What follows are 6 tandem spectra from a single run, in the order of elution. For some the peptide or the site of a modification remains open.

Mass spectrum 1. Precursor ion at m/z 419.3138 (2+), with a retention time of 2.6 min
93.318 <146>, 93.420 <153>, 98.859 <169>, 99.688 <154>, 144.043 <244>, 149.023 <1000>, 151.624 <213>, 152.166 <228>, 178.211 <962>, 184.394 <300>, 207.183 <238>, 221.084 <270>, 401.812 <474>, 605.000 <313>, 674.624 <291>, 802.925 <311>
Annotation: -
Top hit: no reliable match

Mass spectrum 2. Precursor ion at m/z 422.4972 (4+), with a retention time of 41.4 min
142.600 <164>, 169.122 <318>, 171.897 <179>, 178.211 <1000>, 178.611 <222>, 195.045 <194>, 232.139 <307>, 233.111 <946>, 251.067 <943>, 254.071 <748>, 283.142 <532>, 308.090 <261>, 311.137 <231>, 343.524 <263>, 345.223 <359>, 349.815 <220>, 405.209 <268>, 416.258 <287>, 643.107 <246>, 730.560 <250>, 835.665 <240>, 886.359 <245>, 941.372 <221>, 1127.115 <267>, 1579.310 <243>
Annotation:
* 232.139 = y2
* 283.142 = a2
* 311.137 = b2
* 345.223 = y3
* 416.258 = y4
Top hit: YFPSKVHLLVSALGR
How sure: likely

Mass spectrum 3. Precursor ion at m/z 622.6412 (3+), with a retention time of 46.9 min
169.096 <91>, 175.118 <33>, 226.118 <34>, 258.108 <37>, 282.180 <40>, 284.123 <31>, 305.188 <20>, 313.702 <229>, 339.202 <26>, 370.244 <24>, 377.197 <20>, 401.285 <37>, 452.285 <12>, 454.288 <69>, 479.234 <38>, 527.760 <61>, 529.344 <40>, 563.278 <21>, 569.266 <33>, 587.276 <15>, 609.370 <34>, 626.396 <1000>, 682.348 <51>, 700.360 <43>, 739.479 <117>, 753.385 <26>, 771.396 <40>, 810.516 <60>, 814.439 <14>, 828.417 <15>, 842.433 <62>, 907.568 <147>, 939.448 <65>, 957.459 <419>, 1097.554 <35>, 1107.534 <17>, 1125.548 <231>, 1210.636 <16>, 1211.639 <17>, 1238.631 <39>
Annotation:
* 175.118 = y1
* 527.760 = y8^2
* 563.278 = y9^2
* 957.459 = b10-18
* 1107.534 = y9-18
* 1125.548 = y9
Top hit: GGQDAIAQAYSGVMWRR
How sure: long shot
Further peaks fit a co-eluting peptide: ESDRVIAADPAIPQLLR (3+, m/z 622.02): y3 401.285, y4 529.344, b5 587.276, y5 626.396, b6 700.360, y6 739.479, b7 771.396, y7 810.516, b8 842.433, y8 907.568, b12 1238.631

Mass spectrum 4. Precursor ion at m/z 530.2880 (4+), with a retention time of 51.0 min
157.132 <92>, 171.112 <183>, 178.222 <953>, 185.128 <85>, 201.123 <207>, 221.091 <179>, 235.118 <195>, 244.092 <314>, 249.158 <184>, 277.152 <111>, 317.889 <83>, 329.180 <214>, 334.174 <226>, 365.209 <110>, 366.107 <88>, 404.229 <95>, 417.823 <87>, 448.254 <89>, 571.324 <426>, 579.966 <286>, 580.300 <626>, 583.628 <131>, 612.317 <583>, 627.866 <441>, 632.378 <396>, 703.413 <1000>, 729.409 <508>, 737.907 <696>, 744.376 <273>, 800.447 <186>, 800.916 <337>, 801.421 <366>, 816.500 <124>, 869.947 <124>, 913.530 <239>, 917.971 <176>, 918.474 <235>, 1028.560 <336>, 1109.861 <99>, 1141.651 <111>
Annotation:
* 171.112 = b2
* 201.123 = y2-17
* 404.229 = y3
* 579.966 = y14^3
* 612.317 = y15^3
* 744.376 = y12^2
* 800.447 = b14^2
* 800.916 = y13^2
* 801.421 = y13^2 iso1
* 917.971 = y15^2
* 918.474 = y15^2 iso1
Top hit: VALPHLVERLDEVQDWAK
How sure: very likely
Modified residues: none | Intensity explained: 26% | Protein's organism: Mycolicibacterium smegmatis
Further peaks fit a co-eluting peptide: AGDIAALIGMK (2+, m/z 530.30): b3 244.092, y4 448.254, y6 632.378, y7 703.413, y8 816.500

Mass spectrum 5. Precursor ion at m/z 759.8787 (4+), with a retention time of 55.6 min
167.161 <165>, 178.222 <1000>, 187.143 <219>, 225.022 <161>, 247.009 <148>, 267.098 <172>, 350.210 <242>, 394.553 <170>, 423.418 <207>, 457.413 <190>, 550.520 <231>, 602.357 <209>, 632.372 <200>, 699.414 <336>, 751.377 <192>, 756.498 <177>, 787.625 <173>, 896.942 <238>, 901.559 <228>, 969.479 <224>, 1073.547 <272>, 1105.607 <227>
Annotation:
* 350.210 = y6^2
* 602.357 = y5
* 699.414 = y6
Top hit: DKGFDVETPEFEVRLPYAEDPQVTVR
How sure: toss-up

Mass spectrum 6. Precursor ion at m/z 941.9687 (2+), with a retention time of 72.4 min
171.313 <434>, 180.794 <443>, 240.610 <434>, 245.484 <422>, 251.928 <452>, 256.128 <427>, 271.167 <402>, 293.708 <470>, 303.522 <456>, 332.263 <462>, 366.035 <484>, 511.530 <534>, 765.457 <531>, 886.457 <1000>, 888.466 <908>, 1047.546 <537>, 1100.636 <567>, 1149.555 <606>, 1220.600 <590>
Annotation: -
Top hit: unknown

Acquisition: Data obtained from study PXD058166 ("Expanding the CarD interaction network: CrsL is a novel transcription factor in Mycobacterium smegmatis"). Sample from Mycolicibacterium smegmatis. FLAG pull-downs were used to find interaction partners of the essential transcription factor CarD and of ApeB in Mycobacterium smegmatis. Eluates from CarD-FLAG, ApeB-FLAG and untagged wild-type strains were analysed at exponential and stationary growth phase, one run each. The digest was prepared with trypsin. MS/MS on Orbitrap Fusion Lumos, fragmentation by HCD.